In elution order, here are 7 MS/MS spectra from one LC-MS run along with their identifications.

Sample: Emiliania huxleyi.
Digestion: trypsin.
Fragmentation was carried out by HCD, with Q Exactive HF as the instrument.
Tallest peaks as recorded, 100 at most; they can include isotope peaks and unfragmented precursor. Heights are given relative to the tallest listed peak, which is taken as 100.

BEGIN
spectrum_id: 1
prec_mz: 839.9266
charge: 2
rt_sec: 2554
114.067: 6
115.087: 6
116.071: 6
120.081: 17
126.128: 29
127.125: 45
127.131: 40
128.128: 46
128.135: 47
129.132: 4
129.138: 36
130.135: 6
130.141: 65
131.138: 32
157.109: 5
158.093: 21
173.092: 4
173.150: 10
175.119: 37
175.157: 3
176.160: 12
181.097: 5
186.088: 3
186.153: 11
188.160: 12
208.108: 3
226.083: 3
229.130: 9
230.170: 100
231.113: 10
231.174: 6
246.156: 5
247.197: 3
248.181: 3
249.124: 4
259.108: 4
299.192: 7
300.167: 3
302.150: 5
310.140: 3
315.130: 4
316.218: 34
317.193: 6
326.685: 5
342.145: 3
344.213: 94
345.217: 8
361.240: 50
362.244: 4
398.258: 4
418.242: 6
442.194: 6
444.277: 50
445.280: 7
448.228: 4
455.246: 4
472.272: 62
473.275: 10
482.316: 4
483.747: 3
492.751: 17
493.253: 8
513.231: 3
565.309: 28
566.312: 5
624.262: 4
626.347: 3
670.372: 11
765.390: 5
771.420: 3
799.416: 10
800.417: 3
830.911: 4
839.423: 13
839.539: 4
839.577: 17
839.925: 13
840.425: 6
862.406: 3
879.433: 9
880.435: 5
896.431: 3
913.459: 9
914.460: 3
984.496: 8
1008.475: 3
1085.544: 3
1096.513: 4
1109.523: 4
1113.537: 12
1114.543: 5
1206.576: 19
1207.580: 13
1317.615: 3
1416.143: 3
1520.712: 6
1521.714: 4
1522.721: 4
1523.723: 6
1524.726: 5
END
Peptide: [TMT6plex]-NQPTENAEFTAAR via the M+1 peak
Match confidence: 0.99
Close rivals: n/a
Residues the ladder does not order: none
Peak labels:
* 120.08 = imm. F
* 126.13 = tag reporter
* 127.13 = tag reporter
* 127.13 = tag reporter
* 128.13 = tag reporter
* 128.14 = tag reporter
* 129.13 = tag reporter
* 129.14 = tag reporter
* 130.14 = tag reporter
* 130.14 = tag reporter
* 131.14 = tag reporter
* 157.11 = y1-H2O
* 158.09 = y1-NH3
* 173.09 = TA internal
* 175.12 = y1
* 186.09 = NA internal
* 229.13 = y2-NH3
* 230.17 = cleaved tag
* 231.11 = FT-H2O internal
* 231.17 = cleaved tag isotope
* 246.16 = y2
* 249.12 = FT internal
* 300.17 = y3-NH3
* 315.13 = ENA internal
* 316.22 = a1
* 317.19 = y3
* 344.21 = b1
* 345.22 = b1 isotope
* 418.24 = y4
* 442.19 = PTEN internal
* 444.28 = a2
* 445.28 = a2 isotope
* 455.25 = b2-NH3
* 472.27 = b2
* 473.28 = b2 isotope
* 513.23 = PTENA internal
* 565.31 = y5
* 566.31 = y5 isotope
* 670.37 = b4
* 765.39 = y7
* 771.42 = a5
* 799.42 = b5
* 800.42 = b5 isotope
* 830.91 = p-NH3 2+
* 839.42 = p 2+
* 839.93 = p 2+ isotope
* 840.43 = p 2+ 2nd isotope
* 862.41 = y8-NH3
* 879.43 = y8
* 880.44 = y8 isotope
* 896.43 = b6-NH3
* 913.46 = b6
* 914.46 = b6 isotope
* 984.50 = b7
* 1008.48 = y9
* 1085.54 = a8
* 1096.51 = b8-NH3
* 1109.52 = y10
* 1113.54 = b8
* 1114.54 = b8 isotope
* 1206.58 = y11
* 1207.58 = y11 isotope
* 1317.62 = y12-NH3

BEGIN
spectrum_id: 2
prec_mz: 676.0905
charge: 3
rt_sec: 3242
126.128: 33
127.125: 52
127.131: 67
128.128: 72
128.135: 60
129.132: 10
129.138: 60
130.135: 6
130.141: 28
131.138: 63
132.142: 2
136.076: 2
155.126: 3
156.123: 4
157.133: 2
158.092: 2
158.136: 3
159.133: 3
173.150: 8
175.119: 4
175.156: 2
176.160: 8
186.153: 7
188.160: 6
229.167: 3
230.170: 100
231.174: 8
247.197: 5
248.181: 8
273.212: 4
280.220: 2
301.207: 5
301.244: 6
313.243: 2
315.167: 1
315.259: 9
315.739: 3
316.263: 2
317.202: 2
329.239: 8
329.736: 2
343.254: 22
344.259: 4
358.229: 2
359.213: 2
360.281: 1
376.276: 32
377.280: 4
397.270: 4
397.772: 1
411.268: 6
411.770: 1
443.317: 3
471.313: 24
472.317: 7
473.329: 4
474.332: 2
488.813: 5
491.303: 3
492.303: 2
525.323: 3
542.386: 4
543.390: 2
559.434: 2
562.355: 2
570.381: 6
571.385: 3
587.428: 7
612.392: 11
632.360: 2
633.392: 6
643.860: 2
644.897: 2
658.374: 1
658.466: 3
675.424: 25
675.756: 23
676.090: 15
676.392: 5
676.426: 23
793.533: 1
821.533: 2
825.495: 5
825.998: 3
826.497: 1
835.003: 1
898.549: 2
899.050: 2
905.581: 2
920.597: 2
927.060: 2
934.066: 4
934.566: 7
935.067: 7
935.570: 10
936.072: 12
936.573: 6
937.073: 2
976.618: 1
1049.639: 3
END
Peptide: [TMT6plex]-K[TMT6plex]AYVEAGK[TMT6plex]DK[TMT6plex] via the M+1 peak
Match confidence: 0.99
Close rivals: n/a
Residues the ladder does not order: G7-K8
Peak labels:
* 126.13 = tag reporter
* 127.13 = tag reporter
* 127.13 = tag reporter
* 128.13 = tag reporter
* 128.14 = tag reporter
* 129.13 = tag reporter
* 129.14 = tag reporter
* 130.14 = tag reporter
* 130.14 = tag reporter
* 131.14 = tag reporter
* 132.14 = tag reporter isotope
* 136.08 = imm. Y
* 230.17 = cleaved tag
* 231.17 = cleaved tag isotope
* 329.74 = b2 2+
* 376.28 = y1
* 377.28 = y1 isotope
* 411.27 = b3 2+
* 411.77 = b3 2+ isotope
* 488.81 = y5 2+
* 491.30 = y2
* 492.30 = y2 isotope
* 525.32 = b5 2+
* 559.43 = a1
* 587.43 = b1
* 658.47 = b2
* 675.76 = p 3+
* 676.09 = p 3+ isotope
* 676.43 = p 3+ 2nd isotope
* 793.53 = a3
* 821.53 = b3
* 825.50 = b9 2+
* 826.00 = b9 2+ isotope
* 826.50 = b9 2+ 2nd isotope
* 905.58 = y4
* 920.60 = b4
* 976.62 = y5
* 1049.64 = b5

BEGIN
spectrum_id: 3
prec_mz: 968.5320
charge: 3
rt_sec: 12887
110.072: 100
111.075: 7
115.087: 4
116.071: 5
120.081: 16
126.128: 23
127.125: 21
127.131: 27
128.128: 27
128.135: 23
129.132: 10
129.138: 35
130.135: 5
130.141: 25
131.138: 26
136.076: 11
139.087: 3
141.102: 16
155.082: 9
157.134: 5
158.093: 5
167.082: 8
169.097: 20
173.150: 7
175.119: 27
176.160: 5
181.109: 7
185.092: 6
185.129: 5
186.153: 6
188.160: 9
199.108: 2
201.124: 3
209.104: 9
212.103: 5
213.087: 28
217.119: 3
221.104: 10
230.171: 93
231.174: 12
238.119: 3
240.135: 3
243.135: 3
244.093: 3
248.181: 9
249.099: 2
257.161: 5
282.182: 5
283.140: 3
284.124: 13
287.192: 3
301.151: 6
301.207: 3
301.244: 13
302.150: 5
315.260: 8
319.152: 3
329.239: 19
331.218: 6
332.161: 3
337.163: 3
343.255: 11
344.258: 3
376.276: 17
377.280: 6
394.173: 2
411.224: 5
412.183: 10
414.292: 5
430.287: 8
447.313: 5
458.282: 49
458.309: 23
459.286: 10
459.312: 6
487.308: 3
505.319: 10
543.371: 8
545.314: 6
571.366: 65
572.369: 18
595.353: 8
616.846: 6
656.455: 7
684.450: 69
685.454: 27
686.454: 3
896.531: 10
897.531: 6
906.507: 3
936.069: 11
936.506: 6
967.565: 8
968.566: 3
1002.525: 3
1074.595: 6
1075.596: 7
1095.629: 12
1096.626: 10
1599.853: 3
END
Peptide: [TMT6plex]-VELIPDAQHAPALENPAYVADAIVR via the M+2 peak
Match confidence: 0.99
Close rivals: n/a
Residues the ladder does not order: P5-D6, A7-Q8, A10-N15, P16-A17, Y18-D21, A22-V24
Peak labels:
* 110.07 = imm. H
* 111.08 = imm. H isotope
* 126.13 = tag reporter
* 127.13 = tag reporter
* 127.13 = tag reporter
* 128.13 = tag reporter
* 128.14 = tag reporter
* 129.13 = tag reporter
* 129.14 = tag reporter
* 130.14 = tag reporter
* 130.14 = tag reporter
* 131.14 = tag reporter
* 136.08 = imm. Y
* 141.10 = AP-CO internal
* 157.13 = AL-CO internal
* 158.09 = y1-NH3
* 169.10 = AP internal
* 175.12 = y1
* 181.11 = HA-CO internal
* 185.09 = PD-CO internal
* 185.13 = AL internal
* 209.10 = HA internal
* 212.10 = NP internal
* 213.09 = PD internal
* 230.17 = cleaved tag
* 231.17 = cleaved tag isotope
* 240.14 = APA internal
* 243.14 = EL internal
* 244.09 = EN internal
* 257.16 = y2-NH3
* 282.18 = PAL internal
* 283.14 = NPA internal
* 284.12 = PDA internal
* 301.24 = a1
* 329.24 = b1
* 332.16 = PAY internal
* 337.16 = AQH internal
* 411.22 = PALE internal
* 412.18 = PDAQ internal
* 430.29 = a2
* 458.28 = b2
* 458.31 = y4
* 459.29 = b2 isotope
* 459.31 = y4 isotope
* 543.37 = a3
* 571.37 = b3
* 572.37 = b3 isotope
* 616.85 = b9 2+
* 656.46 = a4
* 684.45 = b4
* 685.45 = b4 isotope
* 686.45 = b4 2nd isotope
* 896.53 = b6
* 897.53 = b6 isotope
* 906.51 = y8
* 1074.60 = y10
* 1075.60 = y10 isotope
* 1095.63 = b8
* 1096.63 = b8 isotope

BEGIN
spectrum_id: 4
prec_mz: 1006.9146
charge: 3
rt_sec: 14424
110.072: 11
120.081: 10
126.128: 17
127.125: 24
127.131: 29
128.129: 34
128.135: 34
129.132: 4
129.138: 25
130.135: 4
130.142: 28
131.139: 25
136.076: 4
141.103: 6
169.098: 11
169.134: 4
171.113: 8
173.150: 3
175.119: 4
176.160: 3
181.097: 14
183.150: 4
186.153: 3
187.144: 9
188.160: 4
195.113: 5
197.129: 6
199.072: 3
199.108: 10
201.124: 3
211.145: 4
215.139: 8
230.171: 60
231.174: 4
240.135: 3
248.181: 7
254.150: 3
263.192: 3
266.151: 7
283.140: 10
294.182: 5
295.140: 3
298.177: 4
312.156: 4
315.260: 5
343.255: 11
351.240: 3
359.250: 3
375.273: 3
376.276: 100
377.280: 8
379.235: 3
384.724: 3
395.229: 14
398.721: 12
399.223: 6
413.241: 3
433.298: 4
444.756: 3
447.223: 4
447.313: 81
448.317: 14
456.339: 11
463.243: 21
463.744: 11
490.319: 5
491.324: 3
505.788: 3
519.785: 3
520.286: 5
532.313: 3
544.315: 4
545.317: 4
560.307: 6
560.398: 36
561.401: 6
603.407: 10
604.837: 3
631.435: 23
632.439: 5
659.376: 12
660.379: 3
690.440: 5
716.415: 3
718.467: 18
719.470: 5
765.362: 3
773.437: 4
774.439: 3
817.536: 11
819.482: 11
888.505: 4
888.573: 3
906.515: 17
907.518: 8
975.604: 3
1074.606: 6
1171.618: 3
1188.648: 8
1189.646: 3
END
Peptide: [TMT6plex]-LIFSESPANPTLTLTDLSAVSALAK[TMT6plex] via the M+1 peak
Match confidence: 0.99
Close rivals: n/a
Residues the ladder does not order: P7-A8, P10-L17
Peak labels:
* 120.08 = imm. F
* 126.13 = tag reporter
* 127.13 = tag reporter
* 127.13 = tag reporter
* 128.13 = tag reporter
* 128.14 = tag reporter
* 129.13 = tag reporter
* 129.14 = tag reporter
* 130.14 = tag reporter
* 130.14 = tag reporter
* 131.14 = tag reporter
* 141.10 = PA-CO internal
* 169.10 = PA internal
* 171.11 = AV internal
* 181.10 = PT-H2O internal
* 187.14 = TL-CO internal
* 197.13 = TL-H2O internal
* 199.11 = PT internal
* 201.12 = LS internal
* 215.14 = TL internal
* 230.17 = cleaved tag
* 231.17 = cleaved tag isotope
* 283.14 = PAN internal
* 315.26 = a1
* 343.26 = b1
* 359.25 = y1-NH3
* 376.28 = y1
* 377.28 = y1 isotope
* 413.24 = PTLT internal
* 447.31 = y2
* 448.32 = y2 isotope
* 456.34 = b2
* 560.40 = y3
* 561.40 = y3 isotope
* 603.41 = b3
* 631.44 = y4
* 632.44 = y4 isotope
* 690.44 = b4
* 718.47 = y5
* 719.47 = y5 isotope
* 817.54 = y6
* 819.48 = b5
* 888.51 = b6-H2O
* 888.57 = y7
* 906.52 = b6
* 907.52 = b6 isotope
* 975.60 = y8
* 1074.61 = b8
* 1171.62 = b9-NH3
* 1188.65 = b9
* 1189.65 = b9 isotope

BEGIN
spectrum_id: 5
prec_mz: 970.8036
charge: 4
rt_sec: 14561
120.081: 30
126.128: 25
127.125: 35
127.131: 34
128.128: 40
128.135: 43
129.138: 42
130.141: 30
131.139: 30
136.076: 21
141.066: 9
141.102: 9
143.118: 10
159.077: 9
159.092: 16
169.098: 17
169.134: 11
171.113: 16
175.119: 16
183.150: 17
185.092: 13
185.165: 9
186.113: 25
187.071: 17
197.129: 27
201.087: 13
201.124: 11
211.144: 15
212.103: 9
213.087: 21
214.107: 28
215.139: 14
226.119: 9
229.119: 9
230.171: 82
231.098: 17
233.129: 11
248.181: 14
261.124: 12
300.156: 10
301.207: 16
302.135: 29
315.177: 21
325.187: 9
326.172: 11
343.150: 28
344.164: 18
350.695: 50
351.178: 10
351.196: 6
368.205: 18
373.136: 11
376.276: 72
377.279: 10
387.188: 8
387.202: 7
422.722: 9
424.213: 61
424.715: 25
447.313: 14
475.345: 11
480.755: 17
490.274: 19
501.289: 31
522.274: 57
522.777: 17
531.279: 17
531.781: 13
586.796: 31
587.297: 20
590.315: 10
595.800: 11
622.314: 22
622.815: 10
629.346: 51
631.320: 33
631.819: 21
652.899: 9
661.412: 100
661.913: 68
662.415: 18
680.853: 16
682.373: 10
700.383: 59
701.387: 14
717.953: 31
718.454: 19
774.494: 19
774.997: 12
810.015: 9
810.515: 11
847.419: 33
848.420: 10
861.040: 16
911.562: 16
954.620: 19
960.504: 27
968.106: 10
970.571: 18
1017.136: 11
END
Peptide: [TMT6plex]-AAEQAM[Oxidation]LTEAVADADIVITTALIPNRPAPTLVK[TMT6plex] via the M+2 peak
Match confidence: 0.99
Close rivals: n/a
Residues the ladder does not order: A2-E3, T8-I16, V17-T20, P24-R26, P27-L31
Peak labels:
* 126.13 = tag reporter
* 127.13 = tag reporter
* 127.13 = tag reporter
* 128.13 = tag reporter
* 128.14 = tag reporter
* 129.14 = tag reporter
* 130.14 = tag reporter
* 131.14 = tag reporter
* 230.17 = cleaved tag
* 300.16 = EAV internal
* 301.21 = b1
* 302.14 = TEA internal
* 325.19 = IPN internal
* 368.21 = PNR internal
* 373.14 = ADAD internal
* 376.28 = y1
* 377.28 = y1 isotope
* 475.35 = y2
* 501.29 = b3
* 629.35 = b4
* 652.90 = y10-NH3 2+
* 661.41 = y10 2+
* 661.91 = y10 2+ isotope
* 662.42 = y10 2+ 2nd isotope
* 682.37 = b5-H2O
* 700.38 = b5
* 701.39 = b5 isotope
* 717.95 = y11 2+
* 718.45 = y11 2+ isotope
* 774.49 = y12 2+
* 775.00 = y12 2+ isotope
* 810.02 = y13 2+
* 810.52 = y13 2+ isotope
* 847.42 = b6
* 848.42 = b6 isotope
* 954.62 = y7
* 960.50 = b7
* 1017.14 = y17 2+

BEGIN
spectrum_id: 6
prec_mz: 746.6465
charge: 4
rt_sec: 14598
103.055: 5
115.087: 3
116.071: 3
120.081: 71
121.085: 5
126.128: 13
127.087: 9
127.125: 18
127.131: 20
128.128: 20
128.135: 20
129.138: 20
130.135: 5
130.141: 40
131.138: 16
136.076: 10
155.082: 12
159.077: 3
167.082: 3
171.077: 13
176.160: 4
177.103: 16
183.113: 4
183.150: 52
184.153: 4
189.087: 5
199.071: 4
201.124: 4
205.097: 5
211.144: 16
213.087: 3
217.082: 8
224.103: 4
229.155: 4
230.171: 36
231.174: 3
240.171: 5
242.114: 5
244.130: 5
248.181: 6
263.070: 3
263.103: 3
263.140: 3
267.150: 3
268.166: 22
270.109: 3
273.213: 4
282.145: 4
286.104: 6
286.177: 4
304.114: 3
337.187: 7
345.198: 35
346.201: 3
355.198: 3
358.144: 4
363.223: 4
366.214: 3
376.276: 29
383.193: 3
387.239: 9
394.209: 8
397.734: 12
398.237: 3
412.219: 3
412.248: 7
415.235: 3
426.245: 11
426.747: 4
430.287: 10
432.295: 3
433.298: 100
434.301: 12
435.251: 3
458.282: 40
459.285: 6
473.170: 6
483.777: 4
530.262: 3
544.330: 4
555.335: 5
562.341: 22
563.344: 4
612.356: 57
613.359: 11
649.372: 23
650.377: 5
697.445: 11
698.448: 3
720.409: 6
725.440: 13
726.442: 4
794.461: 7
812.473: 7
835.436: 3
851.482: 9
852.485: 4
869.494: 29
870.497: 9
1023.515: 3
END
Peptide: [TMT6plex]-DLPGISGPLGFFDPLGFSTDASEGK[TMT6plex] via the M+1 peak
Match confidence: 0.99
Close rivals: n/a
Residues the ladder does not order: P8-F17, S18-T19
Peak labels:
* 120.08 = imm. F
* 121.09 = imm. F isotope
* 126.13 = tag reporter
* 127.09 = PG-CO internal
* 127.13 = tag reporter
* 127.13 = tag reporter
* 128.13 = tag reporter
* 128.14 = tag reporter
* 129.14 = tag reporter
* 130.14 = tag reporter
* 130.14 = tag reporter
* 131.14 = tag reporter
* 155.08 = PG internal
* 159.08 = AS internal
* 171.08 = ST-H2O internal
* 177.10 = GF-CO internal
* 183.11 = IS-H2O internal
* 183.15 = LP-CO internal
* 184.15 = LP-CO internal isotope
* 189.09 = ST internal
* 199.07 = TD-H2O internal
* 201.12 = IS internal
* 205.10 = GF internal
* 211.14 = LP internal
* 213.09 = DP internal
* 217.08 = TD internal
* 224.10 = SGP-H2O internal
* 230.17 = cleaved tag
* 231.17 = cleaved tag isotope
* 242.11 = SGP internal
* 263.10 = FD internal
* 268.17 = LPG internal
* 286.10 = STD-H2O internal
* 304.11 = STD internal
* 345.20 = b1
* 346.20 = b1 isotope
* 355.20 = PGIS internal
* 376.28 = y1
* 383.19 = DPLG internal
* 412.22 = PGISG internal
* 415.24 = PLGF internal
* 430.29 = a2
* 433.30 = y2
* 434.30 = y2 isotope
* 458.28 = b2
* 459.29 = b2 isotope
* 544.33 = y3-H2O
* 555.34 = b3
* 562.34 = y3
* 563.34 = y3 isotope
* 612.36 = b4
* 613.36 = b4 isotope
* 649.37 = y4
* 650.38 = y4 isotope
* 697.45 = a5
* 698.45 = a5 isotope
* 720.41 = y5
* 725.44 = b5
* 726.44 = b5 isotope
* 794.46 = b6-H2O
* 812.47 = b6
* 835.44 = y6
* 851.48 = b7-H2O
* 852.49 = b7-H2O isotope
* 869.49 = b7
* 870.50 = b7 isotope
* 1023.52 = y8

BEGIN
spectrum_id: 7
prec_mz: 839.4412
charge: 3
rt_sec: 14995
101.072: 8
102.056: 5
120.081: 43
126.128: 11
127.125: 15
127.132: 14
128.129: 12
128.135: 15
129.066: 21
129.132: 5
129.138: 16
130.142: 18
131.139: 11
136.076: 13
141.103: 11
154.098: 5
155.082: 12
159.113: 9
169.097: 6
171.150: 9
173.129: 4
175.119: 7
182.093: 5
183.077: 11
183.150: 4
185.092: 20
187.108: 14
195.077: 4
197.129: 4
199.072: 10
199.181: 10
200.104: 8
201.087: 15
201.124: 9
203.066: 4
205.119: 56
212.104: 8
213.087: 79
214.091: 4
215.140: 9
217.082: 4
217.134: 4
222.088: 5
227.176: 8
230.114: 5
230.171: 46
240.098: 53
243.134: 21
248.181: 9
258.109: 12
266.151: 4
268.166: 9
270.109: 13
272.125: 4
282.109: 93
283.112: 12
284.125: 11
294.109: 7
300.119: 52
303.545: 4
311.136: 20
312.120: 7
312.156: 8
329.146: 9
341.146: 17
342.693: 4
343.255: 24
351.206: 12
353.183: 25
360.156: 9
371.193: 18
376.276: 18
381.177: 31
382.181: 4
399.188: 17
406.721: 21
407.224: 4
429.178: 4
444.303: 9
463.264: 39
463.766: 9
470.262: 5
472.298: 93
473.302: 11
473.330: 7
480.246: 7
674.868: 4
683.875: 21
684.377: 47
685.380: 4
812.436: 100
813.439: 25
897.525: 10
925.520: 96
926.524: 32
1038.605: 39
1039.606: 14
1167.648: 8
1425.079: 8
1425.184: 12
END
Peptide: [TMT6plex]-LEPDQLIEQAESLAFPDSVVS
Match confidence: 0.90
Close rivals: n/a
Specificity: one end was not made by the enzyme; Residues the ladder does not order: P3-D4, Q9-V19, V20-S21
Peak labels:
* 101.07 = imm. Q
* 102.06 = imm. E
* 120.08 = imm. F
* 126.13 = tag reporter
* 127.13 = tag reporter
* 127.13 = tag reporter
* 128.13 = tag reporter
* 128.14 = tag reporter
* 129.13 = tag reporter
* 129.14 = tag reporter
* 130.14 = tag reporter
* 131.14 = tag reporter
* 187.11 = y2-H2O
* 205.12 = y2
* 230.17 = cleaved tag
* 282.11 = PDS-H2O internal
* 283.11 = PDS-H2O internal isotope
* 300.12 = PDS internal
* 311.14 = EQA-H2O internal
* 329.15 = EQA internal
* 341.15 = PDQ internal
* 343.26 = b1
* 353.18 = IEQ-H2O internal
* 360.16 = FPD internal
* 371.19 = IEQ internal
* 399.19 = PDSV internal
* 444.30 = a2
* 470.26 = DQLI internal
* 472.30 = b2
* 473.30 = b2 isotope
* 684.38 = b4
* 685.38 = b4 isotope
* 812.44 = b5
* 813.44 = b5 isotope
* 897.53 = a6
* 925.52 = b6
* 926.52 = b6 isotope
* 1038.61 = b7
* 1039.61 = b7 isotope
* 1167.65 = b8